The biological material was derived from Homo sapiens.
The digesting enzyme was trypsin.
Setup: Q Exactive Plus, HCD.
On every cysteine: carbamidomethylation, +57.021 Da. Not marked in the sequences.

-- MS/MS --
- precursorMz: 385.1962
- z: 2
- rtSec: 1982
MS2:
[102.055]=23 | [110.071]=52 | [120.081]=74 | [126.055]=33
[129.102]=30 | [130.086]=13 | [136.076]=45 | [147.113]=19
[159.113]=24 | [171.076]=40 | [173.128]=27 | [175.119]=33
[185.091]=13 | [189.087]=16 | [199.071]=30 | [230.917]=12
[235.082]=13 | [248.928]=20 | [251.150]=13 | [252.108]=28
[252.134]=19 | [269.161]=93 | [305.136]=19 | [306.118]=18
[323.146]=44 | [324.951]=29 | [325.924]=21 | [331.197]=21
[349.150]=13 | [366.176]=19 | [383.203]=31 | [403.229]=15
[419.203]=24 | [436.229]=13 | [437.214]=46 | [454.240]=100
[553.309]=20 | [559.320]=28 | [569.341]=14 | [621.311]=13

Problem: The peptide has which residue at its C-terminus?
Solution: L/I, that is, leucine or isoleucine.

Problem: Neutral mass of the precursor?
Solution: The m/z less the proton mass (1.00728), all multiplied by 2, is 768.378 Da.

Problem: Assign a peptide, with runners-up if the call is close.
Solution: ESVANHL
P(correct): 0.99
Lower-ranked matches: none in contention

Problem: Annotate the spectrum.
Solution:
269.161 y2 +HL
383.203 y3 +N
454.240 y4 +A
553.309 y5 +V
251.150 y2-H2O
366.176 y3-NH3
436.229 y4-H2O
437.214 y4-NH3
199.071 b2-H2O
102.055 a1
189.087 a2
323.146 ANH internal
110.071 imm H

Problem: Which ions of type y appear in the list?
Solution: y2, y3, y4 and y5.

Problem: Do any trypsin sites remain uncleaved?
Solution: No missed sites.